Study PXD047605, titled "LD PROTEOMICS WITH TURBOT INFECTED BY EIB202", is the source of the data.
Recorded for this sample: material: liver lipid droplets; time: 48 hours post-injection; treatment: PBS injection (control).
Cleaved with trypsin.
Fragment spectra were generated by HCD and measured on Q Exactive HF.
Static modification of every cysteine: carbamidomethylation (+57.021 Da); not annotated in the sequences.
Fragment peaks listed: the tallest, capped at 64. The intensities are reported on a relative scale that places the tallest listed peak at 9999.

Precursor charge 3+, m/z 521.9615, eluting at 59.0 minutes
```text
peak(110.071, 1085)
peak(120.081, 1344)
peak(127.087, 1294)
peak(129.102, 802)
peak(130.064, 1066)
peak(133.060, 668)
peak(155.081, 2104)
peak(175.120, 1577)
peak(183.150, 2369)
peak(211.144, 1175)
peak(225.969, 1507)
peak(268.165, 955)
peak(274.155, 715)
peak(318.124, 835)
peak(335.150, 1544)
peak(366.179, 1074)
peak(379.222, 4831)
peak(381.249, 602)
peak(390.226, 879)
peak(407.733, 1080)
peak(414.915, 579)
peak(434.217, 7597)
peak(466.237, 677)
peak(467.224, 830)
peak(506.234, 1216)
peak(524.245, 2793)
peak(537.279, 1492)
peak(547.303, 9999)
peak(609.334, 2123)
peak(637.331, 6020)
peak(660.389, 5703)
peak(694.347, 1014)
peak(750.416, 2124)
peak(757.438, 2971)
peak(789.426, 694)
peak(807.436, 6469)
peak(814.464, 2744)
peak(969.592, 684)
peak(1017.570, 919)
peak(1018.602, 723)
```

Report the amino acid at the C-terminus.
The residue is arginine (R).

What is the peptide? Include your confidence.
DIHTGLIGPLLVCR
How sure: confident, 99%
Not ruled out: none close

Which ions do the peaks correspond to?
110.07 (imm(H)), 127.09 (GP-CO internal), 155.08 (GP internal), 175.12 (y1), 183.15 (PL-CO internal), 211.14 (PL internal), 268.17 (IGP internal), 274.16 (y4^2+), 318.12 (y2-NH3), 335.15 (y2), 366.18 (b3), 379.22 (y6^2+), 381.25 (LIGP internal), 407.73 (y7^2+), 434.22 (y3), 467.22 (b4), 506.23 (b5-H2O), 524.25 (b5), 547.30 (y4), 609.33 (a6), 637.33 (b6), 660.39 (y5), 750.42 (b7), 757.44 (y6), 789.43 (b8-H2O), 807.44 (b8), 814.46 (y7), 1017.57 (b10)